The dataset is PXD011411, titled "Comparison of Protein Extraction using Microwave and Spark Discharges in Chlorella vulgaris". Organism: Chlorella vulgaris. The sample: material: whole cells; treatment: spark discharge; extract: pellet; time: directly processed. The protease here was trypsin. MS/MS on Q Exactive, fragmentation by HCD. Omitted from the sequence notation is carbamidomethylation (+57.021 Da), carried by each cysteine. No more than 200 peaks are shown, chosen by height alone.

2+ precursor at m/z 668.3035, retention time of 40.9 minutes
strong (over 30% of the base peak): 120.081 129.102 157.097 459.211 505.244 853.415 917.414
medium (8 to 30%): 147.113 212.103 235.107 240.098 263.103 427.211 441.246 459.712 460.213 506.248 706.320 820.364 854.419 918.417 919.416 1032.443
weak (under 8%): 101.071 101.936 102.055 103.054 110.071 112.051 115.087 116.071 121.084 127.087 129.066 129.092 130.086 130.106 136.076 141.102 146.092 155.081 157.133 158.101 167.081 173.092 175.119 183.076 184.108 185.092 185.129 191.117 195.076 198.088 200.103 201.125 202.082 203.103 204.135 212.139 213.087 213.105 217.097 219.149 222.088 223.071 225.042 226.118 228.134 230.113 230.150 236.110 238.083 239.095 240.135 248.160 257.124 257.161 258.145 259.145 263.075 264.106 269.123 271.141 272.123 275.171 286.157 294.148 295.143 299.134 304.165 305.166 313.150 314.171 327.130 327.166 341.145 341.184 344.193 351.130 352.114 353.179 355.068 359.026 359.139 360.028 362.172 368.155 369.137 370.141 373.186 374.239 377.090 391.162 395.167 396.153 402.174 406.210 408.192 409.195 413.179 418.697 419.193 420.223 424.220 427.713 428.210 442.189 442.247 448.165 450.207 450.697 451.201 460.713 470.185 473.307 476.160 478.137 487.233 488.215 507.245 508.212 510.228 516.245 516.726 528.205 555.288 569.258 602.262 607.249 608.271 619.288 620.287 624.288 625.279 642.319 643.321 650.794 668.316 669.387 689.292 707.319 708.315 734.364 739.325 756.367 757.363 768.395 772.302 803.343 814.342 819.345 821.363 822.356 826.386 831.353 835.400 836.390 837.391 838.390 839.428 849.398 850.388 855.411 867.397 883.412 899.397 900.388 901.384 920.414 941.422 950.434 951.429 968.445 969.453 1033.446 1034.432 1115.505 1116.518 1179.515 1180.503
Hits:
1. GVFDPNSNPNM(ox)K [99%]
Modifications: oxidation on M11
Molecular formula: C56H86N16O20S
Cleavages seen: 10 of 11
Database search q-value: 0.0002
From protein: EF-hand domain-containing protein (D9Q98_003621, A0A9D4YYP6)
Position in protein: 37-48
Protein's organism: Chlorella vulgaris
Precursor neutral mass: 1334.592 Da
Ions assigned:
120.081,immonium F
121.084,immonium F isotope
129.102,a2
130.086,y1-NH3
130.106,a2 isotope
147.113,y1
157.097,b2
158.101,b2 isotope
184.108,internal PN-CO
185.092,internal DP-CO
202.082,internal NS
212.103,internal PN
213.087,internal DP
213.105,internal PN isotope
230.150,y2-CH4SO
235.107,internal FD-CO
236.110,internal FD-CO isotope
263.103,internal FD
264.106,internal FD isotope
286.157,b3-H2O
294.148,y2
299.134,internal PNS
304.165,b3
305.166,b3 isotope
327.130,internal DPN
344.193,y3-CH4SO
359.139,internal PNM(ox)
362.172,internal VFD
391.162,y3-NH3
402.174,y7-NH3++
408.192,y3
409.195,y3 isotope
413.179,internal PNSN
419.193,b4
427.211,y8-CH4SO++
427.713,y8-CH4SO++ isotope
441.246,y4-CH4SO
442.247,y4-CH4SO isotope
450.207,y8-H2O++
450.697,y8-NH3++
451.201,y8-NH3++ isotope
459.211,y8++
459.712,y8++ isotope
460.213,y8++ 2nd isotope
460.713,y8++ 3rd isotope
487.233,y4-H2O
488.215,y4-NH3
505.244,y4
506.248,y4 isotope
508.212,y9-NH3++
510.228,internal PNSNP
516.245,b5
516.726,y9++
555.288,y5-CH4SO
602.262,y5-NH3
619.288,y5
620.287,y5 isotope
642.319,y6-CH4SO
643.321,y6-CH4SO isotope
689.292,y6-NH3
706.320,y6
707.319,y6 isotope
756.367,y7-CH4SO
757.363,y7-CH4SO isotope
803.343,y7-NH3
814.342,b8-NH3
820.364,y7
821.363,y7 isotope
853.415,y8-CH4SO
854.419,y8-CH4SO isotope
899.397,y8-H2O
900.388,y8-NH3
901.384,y8-NH3 isotope
917.414,y8
918.417,y8 isotope
919.416,y8 2nd isotope
920.414,y8 3rd isotope
968.445,y9-CH4SO
969.453,y9-CH4SO isotope
1032.443,y9
1033.446,y9 isotope
1115.505,y10-CH4SO
1116.518,y10-CH4SO isotope
1179.515,y10